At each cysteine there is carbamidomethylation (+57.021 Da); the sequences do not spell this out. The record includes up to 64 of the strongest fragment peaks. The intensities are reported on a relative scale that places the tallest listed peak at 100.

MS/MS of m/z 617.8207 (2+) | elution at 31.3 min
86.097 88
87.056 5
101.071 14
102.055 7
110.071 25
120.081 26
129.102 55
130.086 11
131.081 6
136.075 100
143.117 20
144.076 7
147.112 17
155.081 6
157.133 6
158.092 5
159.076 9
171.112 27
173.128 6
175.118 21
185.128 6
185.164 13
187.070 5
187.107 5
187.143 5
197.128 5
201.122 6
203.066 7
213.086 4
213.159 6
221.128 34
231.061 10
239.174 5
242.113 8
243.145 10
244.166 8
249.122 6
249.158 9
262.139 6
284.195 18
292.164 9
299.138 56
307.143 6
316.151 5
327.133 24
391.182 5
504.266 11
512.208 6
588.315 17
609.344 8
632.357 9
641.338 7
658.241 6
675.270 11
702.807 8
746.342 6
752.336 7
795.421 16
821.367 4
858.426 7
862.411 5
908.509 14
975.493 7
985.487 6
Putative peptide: YYIYKIEDK
Probability: 0.99
Modifications: none | Calculated monoisotopic mass: 1233.6281 Da | Mass error: -1.0 ppm | Cleavages seen: 7 of 8 | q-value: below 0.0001 | Source protein: ADF-H domain-containing protein (PTTT1_LOCUS20710, A0A8J9S638) | Position in protein: 10-18 | Order not fixed by the main ion series: none
Labelled peaks:
Imm-Y: 136.075
Imm-L/I: 86.097
a2: 299.138
y1-H2O: 129.102
b2: 327.133
y1: 147.112
y6: 795.421
y7: 908.509
y4: 504.266
y1-NH3: 130.086
y5: 632.357
Imm-E: 102.055
y2: 262.139
y3: 391.182

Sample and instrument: Organism(s): Phaeodactylum tricornutum. The sample: material: cells. The proteins were cleaved with trypsin. The mass spectrometer was Q Exactive Plus.